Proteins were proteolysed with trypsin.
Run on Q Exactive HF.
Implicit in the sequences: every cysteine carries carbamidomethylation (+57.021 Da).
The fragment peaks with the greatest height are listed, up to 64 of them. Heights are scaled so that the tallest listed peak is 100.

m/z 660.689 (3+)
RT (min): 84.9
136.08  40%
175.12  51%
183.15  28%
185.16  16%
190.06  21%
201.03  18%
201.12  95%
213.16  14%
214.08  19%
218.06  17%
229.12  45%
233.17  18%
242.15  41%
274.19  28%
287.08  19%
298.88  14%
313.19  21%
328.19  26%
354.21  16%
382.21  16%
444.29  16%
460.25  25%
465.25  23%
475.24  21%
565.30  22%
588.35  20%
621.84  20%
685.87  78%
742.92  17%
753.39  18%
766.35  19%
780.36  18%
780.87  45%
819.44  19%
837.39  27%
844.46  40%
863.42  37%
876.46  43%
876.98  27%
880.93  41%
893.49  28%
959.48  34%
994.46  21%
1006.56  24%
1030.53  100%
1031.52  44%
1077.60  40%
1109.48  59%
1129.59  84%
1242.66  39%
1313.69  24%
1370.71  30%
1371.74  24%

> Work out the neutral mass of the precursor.
It comes to 1979.045 Da, via (m/z − 1.00728) × 3.

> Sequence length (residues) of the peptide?
Number of residues: 21.

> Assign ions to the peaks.
175.12 [y1] | 274.19 [y2] | 460.25 [y4] | 588.35 [y5] | 844.46 [y8] | 959.48 [y9] | 1030.53 [y10] | 1129.59 [y11] | 565.30 [y11++] | 621.84 [y12++] | 1370.71 [y14] | 685.87 [y14++] | 819.44 [y17++] | 876.46 [y19++] | 229.12 [b2] | 201.12 [a2] | 185.16 [IV-CO internal] | 213.16 [IV internal] | 242.15 [IGA internal]

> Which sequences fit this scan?
1. VEGGGPIGAIVADANAKGEVR | 99%

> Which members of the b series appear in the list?
b2.